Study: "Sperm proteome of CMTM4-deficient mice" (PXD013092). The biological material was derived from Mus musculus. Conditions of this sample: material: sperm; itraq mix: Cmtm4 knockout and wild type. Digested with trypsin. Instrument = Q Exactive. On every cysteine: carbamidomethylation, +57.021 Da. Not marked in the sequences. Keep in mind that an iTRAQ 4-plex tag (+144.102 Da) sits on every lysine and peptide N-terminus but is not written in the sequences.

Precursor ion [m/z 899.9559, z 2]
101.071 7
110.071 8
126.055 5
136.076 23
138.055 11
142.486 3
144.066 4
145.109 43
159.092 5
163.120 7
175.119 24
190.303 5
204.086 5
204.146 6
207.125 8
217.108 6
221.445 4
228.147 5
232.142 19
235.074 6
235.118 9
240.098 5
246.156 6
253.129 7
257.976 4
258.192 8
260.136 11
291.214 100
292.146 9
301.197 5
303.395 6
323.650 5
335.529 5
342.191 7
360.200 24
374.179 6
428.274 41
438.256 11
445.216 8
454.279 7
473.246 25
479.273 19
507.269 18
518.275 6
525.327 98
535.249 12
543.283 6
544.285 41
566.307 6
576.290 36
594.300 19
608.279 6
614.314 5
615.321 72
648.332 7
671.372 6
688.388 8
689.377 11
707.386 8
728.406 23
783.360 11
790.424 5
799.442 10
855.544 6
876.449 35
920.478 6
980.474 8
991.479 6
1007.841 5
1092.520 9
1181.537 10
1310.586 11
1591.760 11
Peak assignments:
- y1 +K, 291.214
- y2 +H, 428.274
- y3 +P, 525.327
- y4 +Y, 688.388
- y6 +GM, 876.449
- y7 +N[Deamidated], 991.479
- y8 +T, 1092.520
- b1 +S, 232.142
- b2 +Q, 360.200
- b3 +F, 507.269
- b4 +S, 594.300
- b5 +L, 707.386
- b8 +TN[Deamidated]G, 980.474
- y4-NH3, 671.372
- b2-H2O, 342.191
- b4-H2O, 576.290
- b5-H2O, 689.377
- b6-H2O, 790.424
- a1, 204.146
- a3, 479.273
- a4, 566.307
- internal-PH-CO, 207.125
- internal-PH, 235.118
- Q immonium, 101.071
- H immonium, 110.071
- Y immonium, 136.076
- cleaved tag, 145.109
Best match: SQFSLTN[Deamidated]GMYPHK (99%)
Modified residues: deamidation on N7; Molecular formula: C75[13C]6H123N19[15N]2O23S; Calculated mass: 1797.8963 Da; Precursor error: +0.5 ppm; Explained intensity: 56%; Backbone bonds with an ion: 12 of 12; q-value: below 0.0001; Observed mass: 1797.897 Da; Order not fixed by the main ion series: none